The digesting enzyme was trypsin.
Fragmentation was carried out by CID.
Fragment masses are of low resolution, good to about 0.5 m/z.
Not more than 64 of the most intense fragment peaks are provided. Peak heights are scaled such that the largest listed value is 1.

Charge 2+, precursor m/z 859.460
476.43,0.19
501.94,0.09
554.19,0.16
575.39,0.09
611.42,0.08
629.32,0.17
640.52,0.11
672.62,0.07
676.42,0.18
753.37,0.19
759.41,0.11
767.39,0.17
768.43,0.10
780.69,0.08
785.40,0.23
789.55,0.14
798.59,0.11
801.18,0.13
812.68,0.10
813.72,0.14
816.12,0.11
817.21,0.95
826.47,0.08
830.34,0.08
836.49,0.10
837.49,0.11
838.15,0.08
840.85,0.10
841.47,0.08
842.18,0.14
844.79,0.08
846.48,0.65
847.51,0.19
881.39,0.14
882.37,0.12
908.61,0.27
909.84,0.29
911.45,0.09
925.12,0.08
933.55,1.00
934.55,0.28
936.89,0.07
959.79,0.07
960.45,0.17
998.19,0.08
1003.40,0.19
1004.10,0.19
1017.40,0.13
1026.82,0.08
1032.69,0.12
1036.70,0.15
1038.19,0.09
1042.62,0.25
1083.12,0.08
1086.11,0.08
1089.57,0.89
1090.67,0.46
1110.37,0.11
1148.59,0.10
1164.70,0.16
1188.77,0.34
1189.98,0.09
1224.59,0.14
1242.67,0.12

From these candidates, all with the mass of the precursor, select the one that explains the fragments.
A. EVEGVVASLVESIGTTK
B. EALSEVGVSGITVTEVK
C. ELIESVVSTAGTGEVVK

The answer is B, EALSEVGVSGITVTEVK.

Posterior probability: 99%
What each peak is: 476.43 [y4] | 575.39 [y5] | 676.42 [y6] | 789.55 [y7] | 846.48 [y8] | 933.55 [y9] | 1032.69 [y10] | 1089.57 [y11] | 1188.77 [y12] | 759.41 [y15++] | 629.32 [b6] | 785.40 [b8] | 1042.62 [b11] | 1242.67 [b13] | 611.42 [b6-H2O] | 767.39 [b8-H2O] | 911.45 [b10-H2O] | 1224.59 [b13-H2O] | 768.43 [b8-H2O isotope] | 847.51 [y8 isotope] | 934.55 [y9 isotope] | 1090.67 [y11 isotope]